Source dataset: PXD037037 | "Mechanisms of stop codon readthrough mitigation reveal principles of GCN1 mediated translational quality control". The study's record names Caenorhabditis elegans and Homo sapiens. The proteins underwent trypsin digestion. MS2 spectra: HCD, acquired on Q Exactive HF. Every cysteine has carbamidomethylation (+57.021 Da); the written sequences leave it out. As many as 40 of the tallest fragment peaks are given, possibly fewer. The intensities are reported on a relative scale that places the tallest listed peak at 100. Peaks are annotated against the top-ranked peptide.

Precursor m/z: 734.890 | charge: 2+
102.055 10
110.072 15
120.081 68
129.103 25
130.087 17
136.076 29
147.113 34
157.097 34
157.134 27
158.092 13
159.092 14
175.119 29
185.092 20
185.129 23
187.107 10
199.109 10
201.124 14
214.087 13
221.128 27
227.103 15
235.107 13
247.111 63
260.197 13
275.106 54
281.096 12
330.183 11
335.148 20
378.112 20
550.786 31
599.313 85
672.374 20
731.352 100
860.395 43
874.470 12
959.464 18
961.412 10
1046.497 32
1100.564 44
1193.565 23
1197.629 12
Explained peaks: 147.113 y1; 260.197 y2; 672.374 y5; 874.470 y7; 1100.564 y9; 550.786 y9^2+; 1197.629 y10; 599.313 y10^2+; 185.129 b2; 129.103 y1-H2O; 130.087 y1-NH3; 157.134 a2; 102.055 imm E; 159.092 imm W
Call: ALSPPETTPEWIK
Confidence: 99%
Could also be: none
Chemical formula: C68H105N15O21
Calculated monoisotopic mass: 1467.7609 Da
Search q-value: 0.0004
Protein match: Sodium/potassium-transporting ATPase subunit alpha (eat-6, Q27461)
Protein positions: 57-69
Peptide ends: one end was not made by the enzyme
Residues the ladder does not order: A1-L2, P5-E6, P9-W11